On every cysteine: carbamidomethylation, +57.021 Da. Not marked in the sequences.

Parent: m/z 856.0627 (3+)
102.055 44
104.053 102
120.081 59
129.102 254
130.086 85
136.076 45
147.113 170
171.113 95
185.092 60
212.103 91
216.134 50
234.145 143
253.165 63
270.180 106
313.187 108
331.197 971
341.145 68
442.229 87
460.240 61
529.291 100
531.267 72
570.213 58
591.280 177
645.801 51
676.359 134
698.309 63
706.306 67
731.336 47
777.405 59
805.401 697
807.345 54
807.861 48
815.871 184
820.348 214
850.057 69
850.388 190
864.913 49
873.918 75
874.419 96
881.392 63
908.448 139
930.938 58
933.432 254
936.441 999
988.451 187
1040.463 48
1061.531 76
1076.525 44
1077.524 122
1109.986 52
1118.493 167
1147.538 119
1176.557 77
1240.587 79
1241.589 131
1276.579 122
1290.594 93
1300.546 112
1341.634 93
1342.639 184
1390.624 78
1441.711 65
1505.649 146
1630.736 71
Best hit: LRCVFEMPNENDKLNDMEPSK (99%)
Elemental formula: C107H172N30O37S3
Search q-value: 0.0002
Order not fixed by the main ion series: L1-V4, P8-N9
Fragment matches: 102.055 is immonium E, 104.053 is immonium M, 120.081 is immonium F, 129.102 is y1-H2O+, 130.086 is y1-NH3+, 147.113 is y1+, 185.092 is int. PS, 212.103 is int. PN, 216.134 is y2-H2O+, 234.145 is y2+, 253.165 is b2-NH3+, 313.187 is y3-H2O+, 331.197 is y3+, 341.145 is int. PNE, 442.229 is y4-H2O+, 460.240 is y4+, 529.291 is b4+, 531.267 is y9++, 570.213 is int. PNEND, 591.280 is y5+, 645.801 is y11++, 676.359 is b5+, 698.309 is int. PNENDK, 706.306 is y6+, 777.405 is a6+, 805.401 is b6+, 815.871 is y14++, 820.348 is y7+, 850.057 is prec-H2O+++, 850.388 is prec-NH3+++, 864.913 is b14-H2O++, 873.918 is b14++, 874.419 is b14++ iso1, 881.392 is y15++, 908.448 is a7+, 930.938 is b15++, 933.432 is y8+, 936.441 is b7+, 988.451 is b16++, 1061.531 is y9+, 1109.986 is b18-NH3++, 1118.493 is b18++, 1147.538 is b9+, 1176.557 is y10+, 1276.579 is b10+, 1290.594 is y11+, 1390.624 is b11+, 1505.649 is b12+, 1630.736 is y14+

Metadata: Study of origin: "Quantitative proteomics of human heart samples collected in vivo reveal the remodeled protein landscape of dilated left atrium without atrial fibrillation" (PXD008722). Organism of origin: Homo sapiens. Sample details: material: right atrium biopsy; clinical group: mitral valve regurgitation; fraction: 1. enzyme=trypsin. Tandem mass spectra were obtained on Q Exactive by means of HCD fragmentation.